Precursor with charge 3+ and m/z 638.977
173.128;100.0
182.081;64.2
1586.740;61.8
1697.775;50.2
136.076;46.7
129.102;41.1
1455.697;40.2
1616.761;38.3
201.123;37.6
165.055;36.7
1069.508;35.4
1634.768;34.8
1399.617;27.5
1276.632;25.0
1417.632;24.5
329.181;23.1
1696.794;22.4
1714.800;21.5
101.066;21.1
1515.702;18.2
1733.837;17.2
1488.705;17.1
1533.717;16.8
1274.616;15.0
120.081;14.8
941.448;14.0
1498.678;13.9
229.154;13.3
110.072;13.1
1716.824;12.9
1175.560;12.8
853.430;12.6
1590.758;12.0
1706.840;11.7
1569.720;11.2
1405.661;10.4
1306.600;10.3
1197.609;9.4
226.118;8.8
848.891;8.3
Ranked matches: {"SLQMGSNKGASQRGMTVY": "confident"}
Monoisotopic mass: 1913.9088 Da
Intensity explained: 67%
Bonds covered: 9 of 17
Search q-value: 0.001
Source protein: Calponin-1 (Cnn1, Q08091)
Order taken from the database: S1-L2, G5-N7, G9-A10, S11-M15
Assignments:
136.076 Imm-Y
173.128 a(2)
182.081 y(1)
201.123 b(2)
329.181 b(3)
848.891 y(16)-H2O^2
941.448 y(8)
1069.508 y(10)
1197.609 y(11)
1455.697 y(14)
1515.702 b(15)-H2O
1533.717 b(15)
1569.720 y(15)-NH3
1586.740 y(15)
1616.761 b(16)-H2O
1634.768 b(16)
1696.794 y(16)-H2O
1697.775 y(16)-NH3
1714.800 y(16)
1716.824 b(17)-NH3
1733.837 b(17)

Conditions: Biological source: Mus musculus. Note that the peptides were measured with no protease digestion. Acquired on Q Exactive.